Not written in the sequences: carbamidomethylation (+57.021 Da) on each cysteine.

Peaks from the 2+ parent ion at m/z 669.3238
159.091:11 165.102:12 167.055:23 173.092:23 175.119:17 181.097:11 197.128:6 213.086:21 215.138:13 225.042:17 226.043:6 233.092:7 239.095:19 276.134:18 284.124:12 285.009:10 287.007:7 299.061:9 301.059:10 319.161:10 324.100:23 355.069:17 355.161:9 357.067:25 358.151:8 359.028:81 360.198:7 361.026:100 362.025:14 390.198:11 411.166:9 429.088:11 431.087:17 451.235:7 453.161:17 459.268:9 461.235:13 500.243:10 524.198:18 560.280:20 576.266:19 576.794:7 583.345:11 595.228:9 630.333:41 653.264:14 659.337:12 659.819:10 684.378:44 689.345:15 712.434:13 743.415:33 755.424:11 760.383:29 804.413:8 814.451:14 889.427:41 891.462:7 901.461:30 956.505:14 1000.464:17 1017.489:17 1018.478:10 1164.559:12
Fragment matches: y1 (175.12) | y5 (459.27) | y7 (630.33) | y8 (743.42) | y9 (814.45) | b4 (453.16) | b5 (524.20) | a2 (213.09)
Rank 1: [Gln->pyro-Glu]-QEPDAALGNGGLGR
Certainty: strong
Modified residues: cyclisation to pyroglutamate on the N-terminus
Molecular formula: C55H88N18O21
Calculated monoisotopic mass: 1336.6371 Da
Share of listed intensity explained: 15%
Backbone bonds with an ion: 6 of 13
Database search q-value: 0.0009
Residues whose order the peaks leave open: Q1-D4, G8-N9, G10-G13

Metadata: This sample is of Nicotiana benthamiana origin. Conditions of this sample: material: leaf; treatment: biotin labelling; time: 30 min; extract: streptavidin enrichment of biotinylated proteins. enzyme=trypsin. Instrument used: Q Exactive. Fragmentation used: HCD.